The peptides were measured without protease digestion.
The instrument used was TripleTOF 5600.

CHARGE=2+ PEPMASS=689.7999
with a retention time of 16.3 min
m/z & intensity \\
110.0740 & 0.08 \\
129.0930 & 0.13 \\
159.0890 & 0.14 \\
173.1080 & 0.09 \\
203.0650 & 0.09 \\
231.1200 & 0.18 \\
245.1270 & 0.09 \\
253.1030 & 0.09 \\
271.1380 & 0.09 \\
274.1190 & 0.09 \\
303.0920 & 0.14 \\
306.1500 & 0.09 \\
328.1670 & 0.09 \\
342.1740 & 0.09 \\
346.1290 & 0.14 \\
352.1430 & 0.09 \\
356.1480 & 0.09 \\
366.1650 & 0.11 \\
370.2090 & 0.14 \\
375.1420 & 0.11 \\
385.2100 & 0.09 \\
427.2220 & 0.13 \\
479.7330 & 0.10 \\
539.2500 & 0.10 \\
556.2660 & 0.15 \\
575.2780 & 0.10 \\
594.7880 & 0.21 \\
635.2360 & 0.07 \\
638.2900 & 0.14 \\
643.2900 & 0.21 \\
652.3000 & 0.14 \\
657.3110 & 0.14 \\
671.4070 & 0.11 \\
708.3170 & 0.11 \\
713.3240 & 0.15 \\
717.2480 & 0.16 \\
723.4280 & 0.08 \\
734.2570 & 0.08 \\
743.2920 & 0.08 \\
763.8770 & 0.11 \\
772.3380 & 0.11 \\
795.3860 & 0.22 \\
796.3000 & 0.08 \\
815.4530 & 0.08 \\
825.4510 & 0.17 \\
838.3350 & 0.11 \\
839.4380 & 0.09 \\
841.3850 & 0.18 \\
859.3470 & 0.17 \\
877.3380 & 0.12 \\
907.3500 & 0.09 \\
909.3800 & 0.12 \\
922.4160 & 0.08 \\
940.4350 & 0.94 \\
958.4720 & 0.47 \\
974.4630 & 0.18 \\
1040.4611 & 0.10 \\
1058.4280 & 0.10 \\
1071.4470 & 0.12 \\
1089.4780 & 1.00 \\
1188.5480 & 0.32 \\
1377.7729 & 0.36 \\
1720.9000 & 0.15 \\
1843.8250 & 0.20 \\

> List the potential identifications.
DPAHSYTSVMVDG
P(correct): 99%
Could also be: n/a

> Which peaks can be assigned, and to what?
immonium H 110.0740
b9++ 479.7330
y10-H2O++ 539.2500
PAHSY internal 556.2660
b11++ 594.7880
b12-H2O++ 643.2900
b12++ 652.3000
PAHSYT internal 657.3110
y7+ 708.3170
b7+ 772.3380
b8-H2O+ 841.3850
b8+ 859.3470
b9-H2O+ 940.4350
b9+ 958.4720
b10-H2O+ 1071.4470
b10+ 1089.4780
b11+ 1188.5480

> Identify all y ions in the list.
y7.

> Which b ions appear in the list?
b7, b8, b9, b10, b11 and b12.

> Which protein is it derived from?
Semaphorin-4D (SEMA4D, Q92854), residues 159 to 171.

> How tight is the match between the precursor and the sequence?
The calculated m/z is 689.8008, so the error is -1.3 ppm.